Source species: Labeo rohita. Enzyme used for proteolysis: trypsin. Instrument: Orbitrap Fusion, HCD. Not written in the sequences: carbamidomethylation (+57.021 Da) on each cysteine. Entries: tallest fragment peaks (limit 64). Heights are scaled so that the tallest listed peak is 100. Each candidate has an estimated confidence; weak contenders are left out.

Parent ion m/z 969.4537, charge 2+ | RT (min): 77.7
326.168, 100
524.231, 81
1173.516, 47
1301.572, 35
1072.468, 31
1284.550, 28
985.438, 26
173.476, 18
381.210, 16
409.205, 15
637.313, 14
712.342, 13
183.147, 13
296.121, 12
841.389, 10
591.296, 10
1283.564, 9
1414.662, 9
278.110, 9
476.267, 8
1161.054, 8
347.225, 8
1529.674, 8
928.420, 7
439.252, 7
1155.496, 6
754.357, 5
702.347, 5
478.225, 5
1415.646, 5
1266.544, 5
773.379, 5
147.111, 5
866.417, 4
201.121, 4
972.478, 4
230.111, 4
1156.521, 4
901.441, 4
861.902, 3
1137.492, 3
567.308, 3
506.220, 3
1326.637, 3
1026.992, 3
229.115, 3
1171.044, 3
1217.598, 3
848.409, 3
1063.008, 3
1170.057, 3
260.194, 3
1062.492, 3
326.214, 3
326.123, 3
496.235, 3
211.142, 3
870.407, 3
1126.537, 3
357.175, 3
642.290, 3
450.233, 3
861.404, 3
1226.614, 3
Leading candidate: [Gln->pyro-Glu]-QSPIDIQTSGSSYDESLK
Probability: 99%
Modifications: cyclisation to pyroglutamate on the N-terminus | Elemental formula: C82H128N20O34 | Mass error: +1.4 ppm | Bonds covered: 16 of 17 | Neutral mass: 1936.893 Da | Order taken from the database: Q1-S2
Marked peaks:
147.111,y(1)+
183.147,internal PI-CO
201.121,internal SL
211.142,internal PI
229.115,internal ID
230.111,internal QT
260.194,y(2)+
278.110,b(3)-H2O+
296.121,b(3)+
326.168,internal PID
347.225,y(3)+
357.175,internal DIQ
381.210,a(4)+
409.205,b(4)+
439.252,internal PIDI
476.267,y(4)+
496.235,a(5)+
506.220,b(5)-H2O+
524.231,b(5)+
567.308,internal PIDIQ
591.296,y(5)+
637.313,b(6)+
642.290,y(12)-H2O++
754.357,y(6)+
841.389,y(7)+
848.409,b(8)-H2O+
861.404,y(16)-H2O++
861.902,y(16)-NH3++
866.417,b(8)+
870.407,y(16)++
928.420,y(8)+
985.438,y(9)+
1072.468,y(10)+
1155.496,y(11)-H2O+
1173.516,y(11)+
1283.564,y(12)-H2O+
1284.550,y(12)-NH3+
1301.572,y(12)+
1414.662,y(13)+
1529.674,y(14)+